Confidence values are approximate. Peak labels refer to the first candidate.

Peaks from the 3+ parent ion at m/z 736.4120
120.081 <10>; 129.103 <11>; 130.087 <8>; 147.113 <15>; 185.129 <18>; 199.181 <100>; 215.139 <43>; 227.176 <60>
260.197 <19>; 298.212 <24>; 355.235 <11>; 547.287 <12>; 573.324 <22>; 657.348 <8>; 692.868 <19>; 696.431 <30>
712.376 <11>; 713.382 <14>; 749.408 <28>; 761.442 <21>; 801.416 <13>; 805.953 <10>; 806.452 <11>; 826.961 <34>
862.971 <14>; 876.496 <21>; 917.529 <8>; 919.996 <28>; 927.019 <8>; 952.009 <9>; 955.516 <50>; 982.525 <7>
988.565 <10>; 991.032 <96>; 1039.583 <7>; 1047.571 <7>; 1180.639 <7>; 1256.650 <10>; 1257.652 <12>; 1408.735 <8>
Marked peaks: [(129.103, "y1-H2O+"), (130.087, "y1-NH3+"), (147.113, "y1+"), (185.129, "internal LA"), (199.181, "a2+"), (227.176, "b2+"), (260.197, "y2+"), (298.212, "b3+"), (355.235, "internal LLAG"), (573.324, "y5+"), (657.348, "y12++"), (692.868, "y13++"), (749.408, "y14++"), (801.416, "y7+"), (805.953, "y15++"), (806.452, "y15++ 13C"), (862.971, "y16++"), (919.996, "y17++"), (955.516, "y18++"), (982.525, "y19-NH3++"), (991.032, "y19++"), (1047.571, "y20++")]
Top candidate: LLAANNLLAGLRGEPMPSELK
Estimated probability: 0.99
PTMs: none
Formula: C97H167N27O29S
Calculated mass: 2206.2144 Da
Matched intensity: 68%
Protein match: Glyoxylate reductase/hydroxypyruvate reductase (GRHPR, Q9UBQ7)
Position in protein: 307-327

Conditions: This one is from Homo sapiens. Experimental condition: method: Q Exactive, LC-MS/MS. The fragments were produced by HCD.